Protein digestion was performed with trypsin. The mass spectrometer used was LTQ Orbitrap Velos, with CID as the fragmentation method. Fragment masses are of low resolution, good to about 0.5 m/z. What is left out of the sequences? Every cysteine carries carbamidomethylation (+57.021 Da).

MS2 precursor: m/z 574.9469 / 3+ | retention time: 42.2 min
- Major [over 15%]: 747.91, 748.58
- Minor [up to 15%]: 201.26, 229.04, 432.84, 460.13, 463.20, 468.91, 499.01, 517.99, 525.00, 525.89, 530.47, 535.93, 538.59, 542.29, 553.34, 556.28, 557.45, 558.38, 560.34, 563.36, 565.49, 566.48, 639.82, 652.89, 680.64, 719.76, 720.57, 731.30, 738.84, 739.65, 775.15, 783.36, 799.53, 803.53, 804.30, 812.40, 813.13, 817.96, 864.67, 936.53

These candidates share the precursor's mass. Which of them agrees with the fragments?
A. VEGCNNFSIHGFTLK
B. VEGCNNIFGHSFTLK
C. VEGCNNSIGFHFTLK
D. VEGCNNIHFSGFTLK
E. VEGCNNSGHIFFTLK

D, namely VEGCNNIHFSGFTLK. Matching b and y ions: 8 for A, 9 for B, 7 for C, 13 for D and 8 for E.

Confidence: firm, 99%
Annotation:
y13++: 747.91
y14++: 812.40
b2+: 229.04
y12++: 719.76
y14-H2O++: 803.53
y5+: 565.49
a2+: 201.26
y8++: 468.91
y7+: 799.53
y5+ M+1: 566.48